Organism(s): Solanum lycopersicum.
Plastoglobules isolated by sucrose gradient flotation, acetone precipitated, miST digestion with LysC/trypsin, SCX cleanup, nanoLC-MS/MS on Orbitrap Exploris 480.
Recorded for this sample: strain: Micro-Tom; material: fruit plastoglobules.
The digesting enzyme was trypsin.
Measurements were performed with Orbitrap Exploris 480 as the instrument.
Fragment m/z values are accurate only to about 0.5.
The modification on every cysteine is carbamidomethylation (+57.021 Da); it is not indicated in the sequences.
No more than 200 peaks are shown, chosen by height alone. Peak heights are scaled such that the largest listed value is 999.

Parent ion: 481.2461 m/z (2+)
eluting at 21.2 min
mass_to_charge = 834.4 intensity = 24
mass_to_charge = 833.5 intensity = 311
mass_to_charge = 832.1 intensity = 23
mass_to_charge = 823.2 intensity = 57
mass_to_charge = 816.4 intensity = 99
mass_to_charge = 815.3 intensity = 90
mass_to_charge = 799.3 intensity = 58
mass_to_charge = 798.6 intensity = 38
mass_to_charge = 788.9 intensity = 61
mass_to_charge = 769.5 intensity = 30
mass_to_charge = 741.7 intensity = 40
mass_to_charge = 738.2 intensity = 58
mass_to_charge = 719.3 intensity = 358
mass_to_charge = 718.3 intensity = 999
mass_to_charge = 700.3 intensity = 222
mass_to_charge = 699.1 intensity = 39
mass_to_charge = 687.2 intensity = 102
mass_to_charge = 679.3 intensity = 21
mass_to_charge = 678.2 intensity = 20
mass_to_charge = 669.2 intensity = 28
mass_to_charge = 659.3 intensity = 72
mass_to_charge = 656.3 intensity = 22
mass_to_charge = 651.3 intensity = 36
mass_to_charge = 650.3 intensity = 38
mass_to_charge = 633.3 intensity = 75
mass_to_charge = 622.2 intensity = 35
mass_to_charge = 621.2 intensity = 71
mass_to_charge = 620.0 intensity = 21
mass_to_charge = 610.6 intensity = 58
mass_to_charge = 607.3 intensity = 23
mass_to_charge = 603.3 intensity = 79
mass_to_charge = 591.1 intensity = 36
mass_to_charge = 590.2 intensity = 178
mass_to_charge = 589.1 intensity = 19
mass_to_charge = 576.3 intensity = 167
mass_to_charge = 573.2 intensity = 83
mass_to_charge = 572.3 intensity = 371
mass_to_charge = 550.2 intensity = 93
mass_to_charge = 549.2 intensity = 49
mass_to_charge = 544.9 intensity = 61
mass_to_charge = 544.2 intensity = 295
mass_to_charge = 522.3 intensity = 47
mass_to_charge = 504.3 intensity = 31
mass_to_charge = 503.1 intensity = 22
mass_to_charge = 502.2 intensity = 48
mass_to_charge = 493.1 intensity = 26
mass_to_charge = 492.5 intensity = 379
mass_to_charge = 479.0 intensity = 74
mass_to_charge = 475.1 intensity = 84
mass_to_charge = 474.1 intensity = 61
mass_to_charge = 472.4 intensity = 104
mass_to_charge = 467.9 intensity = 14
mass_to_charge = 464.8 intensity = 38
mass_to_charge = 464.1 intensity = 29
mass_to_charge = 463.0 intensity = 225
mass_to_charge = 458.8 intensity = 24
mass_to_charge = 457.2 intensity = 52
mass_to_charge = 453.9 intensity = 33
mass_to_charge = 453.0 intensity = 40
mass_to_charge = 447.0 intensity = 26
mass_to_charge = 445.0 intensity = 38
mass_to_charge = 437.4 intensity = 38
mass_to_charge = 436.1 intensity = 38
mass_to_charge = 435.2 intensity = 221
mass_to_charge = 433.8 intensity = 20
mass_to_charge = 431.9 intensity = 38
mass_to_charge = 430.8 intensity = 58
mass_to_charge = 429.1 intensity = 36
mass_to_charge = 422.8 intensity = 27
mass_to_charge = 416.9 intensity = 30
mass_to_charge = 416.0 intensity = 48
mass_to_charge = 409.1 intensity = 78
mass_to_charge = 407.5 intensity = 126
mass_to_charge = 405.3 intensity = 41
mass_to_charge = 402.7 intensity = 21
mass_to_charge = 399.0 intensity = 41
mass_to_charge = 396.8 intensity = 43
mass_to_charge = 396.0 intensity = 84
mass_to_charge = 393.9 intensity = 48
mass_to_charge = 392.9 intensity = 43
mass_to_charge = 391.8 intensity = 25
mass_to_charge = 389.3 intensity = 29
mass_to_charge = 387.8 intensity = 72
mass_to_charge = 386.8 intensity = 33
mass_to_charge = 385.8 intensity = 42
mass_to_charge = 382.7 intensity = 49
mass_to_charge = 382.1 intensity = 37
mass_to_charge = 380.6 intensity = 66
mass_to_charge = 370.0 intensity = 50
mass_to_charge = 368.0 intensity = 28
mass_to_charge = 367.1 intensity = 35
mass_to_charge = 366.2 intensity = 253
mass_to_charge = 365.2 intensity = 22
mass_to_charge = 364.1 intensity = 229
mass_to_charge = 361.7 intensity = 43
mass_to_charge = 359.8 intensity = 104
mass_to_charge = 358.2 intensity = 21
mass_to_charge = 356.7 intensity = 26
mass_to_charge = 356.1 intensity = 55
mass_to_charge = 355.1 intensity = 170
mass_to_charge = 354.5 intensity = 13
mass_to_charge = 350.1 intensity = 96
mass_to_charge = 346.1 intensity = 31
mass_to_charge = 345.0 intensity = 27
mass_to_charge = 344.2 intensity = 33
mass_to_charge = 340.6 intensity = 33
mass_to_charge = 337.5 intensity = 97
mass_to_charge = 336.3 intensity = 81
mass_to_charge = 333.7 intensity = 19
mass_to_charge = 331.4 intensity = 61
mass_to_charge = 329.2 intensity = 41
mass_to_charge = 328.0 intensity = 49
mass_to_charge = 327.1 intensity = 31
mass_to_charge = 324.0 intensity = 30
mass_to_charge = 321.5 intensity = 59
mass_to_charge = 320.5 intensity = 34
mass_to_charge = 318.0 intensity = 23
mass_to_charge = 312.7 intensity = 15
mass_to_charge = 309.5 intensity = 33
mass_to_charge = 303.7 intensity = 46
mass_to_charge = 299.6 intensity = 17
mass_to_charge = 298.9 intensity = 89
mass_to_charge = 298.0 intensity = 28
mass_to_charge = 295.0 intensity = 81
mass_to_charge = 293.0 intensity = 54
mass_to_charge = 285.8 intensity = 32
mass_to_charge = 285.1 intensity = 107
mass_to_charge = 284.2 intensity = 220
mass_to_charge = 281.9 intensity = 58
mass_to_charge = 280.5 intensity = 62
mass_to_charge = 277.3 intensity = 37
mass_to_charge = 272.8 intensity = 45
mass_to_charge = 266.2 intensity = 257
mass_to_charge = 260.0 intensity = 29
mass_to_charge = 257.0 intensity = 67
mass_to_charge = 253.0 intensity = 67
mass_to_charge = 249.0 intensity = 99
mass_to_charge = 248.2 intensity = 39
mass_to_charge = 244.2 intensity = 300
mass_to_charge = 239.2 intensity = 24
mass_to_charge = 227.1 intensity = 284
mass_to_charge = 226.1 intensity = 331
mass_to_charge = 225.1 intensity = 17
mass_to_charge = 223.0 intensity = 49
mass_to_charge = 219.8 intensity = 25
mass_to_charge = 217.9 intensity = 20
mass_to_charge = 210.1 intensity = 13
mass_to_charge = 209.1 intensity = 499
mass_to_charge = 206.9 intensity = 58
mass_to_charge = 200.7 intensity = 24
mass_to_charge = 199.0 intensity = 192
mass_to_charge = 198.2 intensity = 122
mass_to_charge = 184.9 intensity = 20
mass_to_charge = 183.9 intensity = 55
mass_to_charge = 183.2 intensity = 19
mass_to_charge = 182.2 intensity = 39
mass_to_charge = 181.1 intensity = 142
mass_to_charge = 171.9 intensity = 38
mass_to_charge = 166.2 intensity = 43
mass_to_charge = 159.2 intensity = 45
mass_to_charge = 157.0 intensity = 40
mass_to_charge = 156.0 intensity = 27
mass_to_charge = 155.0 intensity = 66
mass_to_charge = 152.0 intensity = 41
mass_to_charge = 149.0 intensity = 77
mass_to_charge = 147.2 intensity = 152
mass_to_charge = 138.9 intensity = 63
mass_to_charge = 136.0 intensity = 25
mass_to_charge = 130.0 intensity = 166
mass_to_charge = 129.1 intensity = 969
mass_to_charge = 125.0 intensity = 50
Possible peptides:
- KDPEHAHK (confidence 99%)
Elemental formula: C41H64N14O13 | Precursor mass error: -0.1 ppm | Intensity explained: 34% | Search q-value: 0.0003 | Neutral mass: 960.478 Da | Residues the ladder does not order: P3-E4
Ions assigned: 718.3 y6; 129.1 y1-H2O; 492.5 y4; 719.3 y6 isotope; 226.1 b2-H2O; 833.5 y7; 244.2 b2; 266.2 y2-H2O; 284.2 y2; 590.2 b5-NH3; 355.1 y3; 147.2 y1; 359.8 y6++; 472.4 precursor-H2O++; 816.4 y7-NH3; 356.1 y3 isotope; 591.1 b5-NH3 isotope; 834.4 y7 isotope; 607.3 b5